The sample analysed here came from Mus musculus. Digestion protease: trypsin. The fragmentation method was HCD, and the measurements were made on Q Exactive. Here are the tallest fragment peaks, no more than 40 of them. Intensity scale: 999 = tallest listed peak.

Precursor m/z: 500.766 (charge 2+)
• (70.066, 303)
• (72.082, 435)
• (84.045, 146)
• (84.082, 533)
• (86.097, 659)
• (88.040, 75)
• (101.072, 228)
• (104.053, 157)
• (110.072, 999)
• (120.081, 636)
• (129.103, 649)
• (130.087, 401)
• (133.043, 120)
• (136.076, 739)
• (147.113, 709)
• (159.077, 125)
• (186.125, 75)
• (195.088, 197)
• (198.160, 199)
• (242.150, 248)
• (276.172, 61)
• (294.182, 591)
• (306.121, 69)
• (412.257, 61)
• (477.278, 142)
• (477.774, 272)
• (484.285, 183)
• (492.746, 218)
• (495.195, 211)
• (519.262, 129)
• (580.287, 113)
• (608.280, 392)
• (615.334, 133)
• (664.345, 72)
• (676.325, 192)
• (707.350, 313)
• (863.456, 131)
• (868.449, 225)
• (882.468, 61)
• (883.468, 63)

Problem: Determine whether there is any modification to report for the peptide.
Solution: No.

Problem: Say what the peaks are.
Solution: 147.11 [y1] | 294.18 [y2] | 863.46 [y8] | 195.09 [b2] | 495.20 [b5] | 608.28 [b6] | 707.35 [b7] | 129.10 [y1-H2O] | 130.09 [y1-NH3] | 276.17 [y2-H2O] | 306.12 [b3-H2O] | 580.29 [a6] | 72.08 [V immonium] | 84.05 [E-H2O immonium] | 84.08 [K-NH3 immonium] | 86.10 [L/I immonium] | 110.07 [H immonium] | 120.08 [F immonium]

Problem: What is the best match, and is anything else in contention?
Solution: HGENGLVFK
Conf.: 99%